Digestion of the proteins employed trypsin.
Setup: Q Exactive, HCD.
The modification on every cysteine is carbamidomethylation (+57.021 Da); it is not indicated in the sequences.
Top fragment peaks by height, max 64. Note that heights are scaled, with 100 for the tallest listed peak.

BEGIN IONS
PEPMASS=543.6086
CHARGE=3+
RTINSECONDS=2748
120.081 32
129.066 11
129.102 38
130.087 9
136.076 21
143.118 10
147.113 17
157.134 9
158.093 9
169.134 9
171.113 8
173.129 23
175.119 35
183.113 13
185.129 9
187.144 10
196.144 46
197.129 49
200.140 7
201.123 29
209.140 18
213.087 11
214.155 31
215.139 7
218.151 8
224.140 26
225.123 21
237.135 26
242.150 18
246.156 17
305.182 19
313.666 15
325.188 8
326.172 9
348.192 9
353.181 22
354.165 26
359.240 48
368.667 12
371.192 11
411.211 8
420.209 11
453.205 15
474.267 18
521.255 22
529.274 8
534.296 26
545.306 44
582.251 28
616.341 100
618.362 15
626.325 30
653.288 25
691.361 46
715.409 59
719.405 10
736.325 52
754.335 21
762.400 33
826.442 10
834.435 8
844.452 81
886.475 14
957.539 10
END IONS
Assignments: [(129.102, "y_1-H2O"), (130.087, "y_1-NH3"), (147.113, "y_1"), (200.140, "y_2-H2O"), (201.123, "y_2-NH3"), (209.140, "a_2"), (218.151, "y_2"), (237.135, "b_2"), (242.150, "internal-LAG"), (305.182, "y_3"), (368.667, "b_7-H2O^2"), (420.209, "y_4"), (453.205, "b_4"), (521.255, "y_5"), (582.251, "b_5"), (653.288, "b_6"), (691.361, "y_7"), (736.325, "b_7-H2O"), (754.335, "b_7"), (762.400, "y_8")]
Peptide call: HVTDEATLAGLTDSAK
Probability correct: 0.99
Modifications: none
Share of listed intensity explained: 31%
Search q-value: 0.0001
Neutral mass: 1627.804 Da